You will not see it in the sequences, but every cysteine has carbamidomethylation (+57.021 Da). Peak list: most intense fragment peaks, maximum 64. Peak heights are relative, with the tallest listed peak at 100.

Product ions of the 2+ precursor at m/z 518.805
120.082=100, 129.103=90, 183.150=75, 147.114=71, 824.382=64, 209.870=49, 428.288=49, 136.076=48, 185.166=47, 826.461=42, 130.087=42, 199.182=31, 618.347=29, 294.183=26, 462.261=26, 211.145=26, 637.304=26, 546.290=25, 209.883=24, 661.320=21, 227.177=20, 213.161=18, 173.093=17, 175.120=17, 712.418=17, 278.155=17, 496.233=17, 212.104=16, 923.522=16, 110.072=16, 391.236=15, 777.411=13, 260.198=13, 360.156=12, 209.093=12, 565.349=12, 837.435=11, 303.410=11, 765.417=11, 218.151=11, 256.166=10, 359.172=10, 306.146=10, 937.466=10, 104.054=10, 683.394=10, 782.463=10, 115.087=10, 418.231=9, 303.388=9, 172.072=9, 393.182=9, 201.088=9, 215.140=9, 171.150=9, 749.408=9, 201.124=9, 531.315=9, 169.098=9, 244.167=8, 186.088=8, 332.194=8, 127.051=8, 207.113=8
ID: LPNFHPALK
Estimated confidence: 0.99
Not ruled out: n/a
Formula: C50H77N13O11
Calculated monoisotopic mass: 1035.5866 Da
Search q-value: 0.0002
From protein: RH49330p (Sccpdh2, Q9VG81)
Neutral mass: 1035.595 Da
Stretches of unproven order: P6-A7
Interpreted peaks: 147.114: y1 | 260.198: y2 | 428.288: y4 | 565.349: y5 | 712.418: y6 | 826.461: y7 | 923.522: y8 | 462.261: y8++ | 211.145: b2 | 777.411: b7 | 129.103: y1-H2O | 130.087: y1-NH3 | 183.150: a2 | 749.408: a7 | 359.172: internal-PNF | 496.233: internal-PNFH | 110.072: imm H | 120.082: imm F
Apparently also in the isolation window: EAAFSLAEAK (2+, m/z 518.77): 201.088: b2 | 218.151: y2 | 418.231: y4 | 531.315: y5 | 618.347: y6 | 765.417: y7

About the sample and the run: The sample was sourced from Drosophila melanogaster. The enzyme used for digestion was trypsin. Frag. method: HCD.